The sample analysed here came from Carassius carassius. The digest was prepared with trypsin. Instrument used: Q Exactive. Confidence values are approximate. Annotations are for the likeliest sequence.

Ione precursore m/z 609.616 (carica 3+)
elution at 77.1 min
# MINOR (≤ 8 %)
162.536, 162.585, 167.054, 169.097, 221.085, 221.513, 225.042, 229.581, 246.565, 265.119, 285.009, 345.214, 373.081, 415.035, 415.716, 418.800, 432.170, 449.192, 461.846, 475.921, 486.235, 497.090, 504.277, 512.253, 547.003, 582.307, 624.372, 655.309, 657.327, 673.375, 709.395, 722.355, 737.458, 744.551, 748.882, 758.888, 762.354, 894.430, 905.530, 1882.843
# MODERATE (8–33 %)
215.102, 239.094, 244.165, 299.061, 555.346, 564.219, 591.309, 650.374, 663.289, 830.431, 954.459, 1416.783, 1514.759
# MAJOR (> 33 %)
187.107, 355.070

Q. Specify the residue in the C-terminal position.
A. Lysine (K).

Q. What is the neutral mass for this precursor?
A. Computed: 1825.826 Da. Method: (m/z − 1.00728) × 3.

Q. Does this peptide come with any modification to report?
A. Yes, it carries phosphorylation on S8 and phosphorylation on S12.

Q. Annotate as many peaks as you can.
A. y2 +PK at 244.165 | y3 +T at 345.214 | y5 +PL at 555.346 | y6 +S(+79.97) at 722.355 | b2 +DV at 215.102 | b7 at 657.327 | y6-H3PO4 at 624.372 | y7-H3PO4 at 737.458 | y9-H3PO4 at 905.530 | y14-H2O^2 at 762.354 | y15-H3PO4 at 1514.759 | b10-H3PO4 at 894.430 | a2 at 187.107

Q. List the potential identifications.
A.
1) DVAGKDAS(+79.97)PAIS(+79.97)PLTPK 0.99

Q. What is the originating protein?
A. Adenosylhomocysteinase (LOC113058271, A0A6P6LB93, Carassius auratus), residues 17 to 33; the same sequence is also encoded elsewhere (other genes: 1).

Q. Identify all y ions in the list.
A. y2, y3, y5 and y6.